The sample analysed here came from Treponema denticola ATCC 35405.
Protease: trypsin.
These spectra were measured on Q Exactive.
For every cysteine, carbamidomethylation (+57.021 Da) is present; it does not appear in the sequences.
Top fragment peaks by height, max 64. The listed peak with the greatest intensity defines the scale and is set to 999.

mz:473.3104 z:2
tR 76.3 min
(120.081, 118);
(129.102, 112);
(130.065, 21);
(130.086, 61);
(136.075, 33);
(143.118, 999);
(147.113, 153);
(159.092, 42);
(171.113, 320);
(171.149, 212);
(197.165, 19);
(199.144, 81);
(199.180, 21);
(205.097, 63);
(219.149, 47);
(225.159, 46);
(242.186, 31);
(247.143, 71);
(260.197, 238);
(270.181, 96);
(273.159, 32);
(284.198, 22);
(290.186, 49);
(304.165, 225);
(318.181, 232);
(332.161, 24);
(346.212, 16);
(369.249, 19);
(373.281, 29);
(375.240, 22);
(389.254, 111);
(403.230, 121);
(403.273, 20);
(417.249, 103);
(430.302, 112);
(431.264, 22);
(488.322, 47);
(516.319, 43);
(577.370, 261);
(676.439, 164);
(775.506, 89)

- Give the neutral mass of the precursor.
  Mass (neutral) 944.606 Da, computed as (m/z − 1.00728) × 2.

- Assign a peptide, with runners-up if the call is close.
  GIVVFGIIK
Estimated confidence: near certain, 99%

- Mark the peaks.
  120.08 [immonium F], 129.10 [y1-H2O], 130.09 [y1-NH3], 143.12 [a2], 147.11 [y1], 171.11 [b2], 171.15 [int VV-CO], 199.14 [int VV], 205.10 [int FG], 219.15 [int VF-CO], 242.19 [a3], 247.14 [int VF], 260.20 [y2], 270.18 [b3], 284.20 [int GII], 304.17 [int VFG], 318.18 [int FGI], 346.21 [int VVF], 369.25 [b4], 373.28 [y3], 417.25 [int VFGI], 430.30 [y4], 431.26 [int FGII], 488.32 [a5], 516.32 [b5], 577.37 [y5], 676.44 [y6], 775.51 [y7]

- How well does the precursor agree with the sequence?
  Error +0.4 ppm vs. calculated m/z 473.3102.

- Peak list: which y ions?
  y1, y2, y3, y4, y5, y6 and y7.

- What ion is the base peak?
  The identity of the m/z 143.118 peak is a2: the first 2 residues (GI), charge 1+, minus CO.

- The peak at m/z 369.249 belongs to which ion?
  The peak at m/z 369.249 is b4: the first 4 residues (GIVV), charge 1+.